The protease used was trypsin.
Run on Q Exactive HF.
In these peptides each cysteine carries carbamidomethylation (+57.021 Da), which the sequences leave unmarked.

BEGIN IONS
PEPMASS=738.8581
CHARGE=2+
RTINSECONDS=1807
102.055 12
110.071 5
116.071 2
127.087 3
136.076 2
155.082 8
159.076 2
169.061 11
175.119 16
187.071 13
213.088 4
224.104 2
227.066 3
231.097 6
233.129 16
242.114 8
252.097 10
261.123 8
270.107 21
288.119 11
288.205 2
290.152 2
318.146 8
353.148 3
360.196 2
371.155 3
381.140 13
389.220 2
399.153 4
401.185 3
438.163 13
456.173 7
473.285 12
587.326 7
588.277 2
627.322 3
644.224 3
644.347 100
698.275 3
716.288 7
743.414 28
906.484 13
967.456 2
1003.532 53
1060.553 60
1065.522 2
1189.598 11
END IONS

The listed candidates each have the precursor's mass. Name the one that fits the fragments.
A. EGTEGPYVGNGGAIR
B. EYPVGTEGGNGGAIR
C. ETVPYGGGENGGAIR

Best fit: A
Matched b and y ions: 12 for A, 5 for B and 5 for C.

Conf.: 0.99
Matched peaks: a1 at 102.055; int. GP-CO at 127.087; Imm-Y at 136.076; int. GP at 155.082; a2 at 159.076; b2-H2O at 169.061; y1 at 175.119; b2 at 187.071; int. TE-H2O at 213.088; int. TE at 231.097; int. PY-CO at 233.129; int. PY at 261.123; b3-H2O at 270.107; b3 at 288.119; y2 at 288.205; int. GPY at 318.146; b4-H2O at 399.153; b5-H2O at 456.173; y5 at 473.285; y6 at 587.326; int. PYVGNG at 588.277; y7-NH3 at 627.322; y7 at 644.347; b7-H2O at 716.288; y8 at 743.414; y9 at 906.484; y10 at 1003.532; y11 at 1060.553; y12 at 1189.598